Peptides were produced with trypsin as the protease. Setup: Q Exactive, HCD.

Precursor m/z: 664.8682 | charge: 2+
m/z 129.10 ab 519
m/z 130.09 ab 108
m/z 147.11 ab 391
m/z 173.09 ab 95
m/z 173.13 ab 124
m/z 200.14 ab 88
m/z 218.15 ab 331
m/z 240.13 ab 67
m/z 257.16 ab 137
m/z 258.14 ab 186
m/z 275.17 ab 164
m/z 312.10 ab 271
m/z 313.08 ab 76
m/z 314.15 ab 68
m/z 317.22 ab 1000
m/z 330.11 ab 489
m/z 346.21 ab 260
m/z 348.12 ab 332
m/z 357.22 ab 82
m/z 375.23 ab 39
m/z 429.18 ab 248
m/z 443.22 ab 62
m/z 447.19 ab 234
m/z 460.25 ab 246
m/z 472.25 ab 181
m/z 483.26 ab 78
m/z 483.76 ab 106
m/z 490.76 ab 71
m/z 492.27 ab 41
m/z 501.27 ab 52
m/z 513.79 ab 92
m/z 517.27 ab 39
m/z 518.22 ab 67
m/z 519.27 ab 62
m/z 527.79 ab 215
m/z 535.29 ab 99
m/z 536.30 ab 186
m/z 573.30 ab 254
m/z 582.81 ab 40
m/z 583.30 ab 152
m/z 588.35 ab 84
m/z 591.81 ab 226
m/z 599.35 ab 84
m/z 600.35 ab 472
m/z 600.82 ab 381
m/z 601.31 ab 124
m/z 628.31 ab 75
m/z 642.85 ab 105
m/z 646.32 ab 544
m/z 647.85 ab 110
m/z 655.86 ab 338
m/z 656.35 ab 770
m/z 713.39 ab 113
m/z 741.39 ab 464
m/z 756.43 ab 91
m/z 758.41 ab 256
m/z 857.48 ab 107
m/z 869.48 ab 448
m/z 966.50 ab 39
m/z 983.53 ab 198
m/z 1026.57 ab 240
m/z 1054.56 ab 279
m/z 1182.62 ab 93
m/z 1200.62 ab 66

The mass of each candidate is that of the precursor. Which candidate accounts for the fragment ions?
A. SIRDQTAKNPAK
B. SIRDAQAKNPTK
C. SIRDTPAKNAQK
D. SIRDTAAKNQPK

C, sequence SIRDTPAKNAQK. Looking at matched b and y ions, we get 7 for A, 6 for B, 18 for C and 8 for D.

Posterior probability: 99%
Interpreted peaks: 656.35: prec-NH3²⁺ | 129.10: y1-H2O | 741.39: b7 | 869.48: b8 | 147.11: y1 | 655.86: prec-H2O²⁺ | 1054.56: b10 | 346.21: y3 | 573.30: b5 | 460.25: y4 | 1026.57: a10 | 591.81: b11²⁺ | 527.79: b10²⁺ | 983.53: b9 | 258.14: y2-NH3 | 472.25: b4 | 275.17: y2 | 583.30: b11-NH3²⁺ | 257.16: y2-H2O | 173.13: a2 | 713.39: a7 | 130.09: y1-NH3 | 857.48: y8 | 483.76: b9-NH3²⁺ | 1182.62: b11 | 756.43: y7 | 200.14: internal AK | 588.35: y5 | 357.22: b3 | 483.26: b9-H2O²⁺ | 314.15: internal NAQ | 443.22: y4-NH3 | 519.27: b10-NH3²⁺ | 492.27: b9²⁺ | 582.81: b11-H2O²⁺ | 966.50: b9-NH3